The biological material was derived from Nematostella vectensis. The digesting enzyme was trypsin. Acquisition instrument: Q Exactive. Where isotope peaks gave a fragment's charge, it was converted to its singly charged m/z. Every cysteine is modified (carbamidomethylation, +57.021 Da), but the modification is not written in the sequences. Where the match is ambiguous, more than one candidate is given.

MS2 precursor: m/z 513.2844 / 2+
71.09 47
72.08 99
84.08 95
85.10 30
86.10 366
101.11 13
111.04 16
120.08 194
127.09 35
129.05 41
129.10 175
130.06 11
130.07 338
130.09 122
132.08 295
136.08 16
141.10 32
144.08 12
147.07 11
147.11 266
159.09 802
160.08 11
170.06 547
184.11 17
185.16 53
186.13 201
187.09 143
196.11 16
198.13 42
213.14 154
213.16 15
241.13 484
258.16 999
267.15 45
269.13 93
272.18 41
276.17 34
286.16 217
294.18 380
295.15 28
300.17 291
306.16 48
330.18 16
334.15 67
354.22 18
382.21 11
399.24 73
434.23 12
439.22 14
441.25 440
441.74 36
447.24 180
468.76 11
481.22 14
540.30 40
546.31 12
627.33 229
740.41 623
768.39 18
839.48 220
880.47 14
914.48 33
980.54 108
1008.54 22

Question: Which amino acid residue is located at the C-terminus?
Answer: Lysine, symbol K.

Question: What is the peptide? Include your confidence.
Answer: WVLWFFK - near certain

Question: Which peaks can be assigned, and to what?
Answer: 147.11 y1, 294.18 y2, 441.25 y3, 627.33 y4, 740.41 y5, 839.48 y6, 286.16 b2, 399.24 b3, 129.10 y1-18, 130.09 y1-17, 276.17 y2-18, 258.16 a2, 185.16 internal-VL-28, 213.16 internal-VL, 267.15 internal-FF-28, 272.18 internal-LW-28, 295.15 internal-FF, 300.17 internal-LW, 306.16 internal-WF-28, 334.15 internal-WF, 447.24 internal-LWF, 481.22 internal-WFF, 546.31 internal-VLWF, 72.08 imm(V), 84.08 imm(K-17), 86.10 imm(L/I), 101.11 imm(K), 120.08 imm(F), 159.09 imm(W)

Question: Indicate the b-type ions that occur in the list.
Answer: b2 and b3.

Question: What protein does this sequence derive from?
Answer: EIF-4F 25 kDa subunit (NEMVEDRAFT_v1g196099, A7REQ6), residues 9 to 15.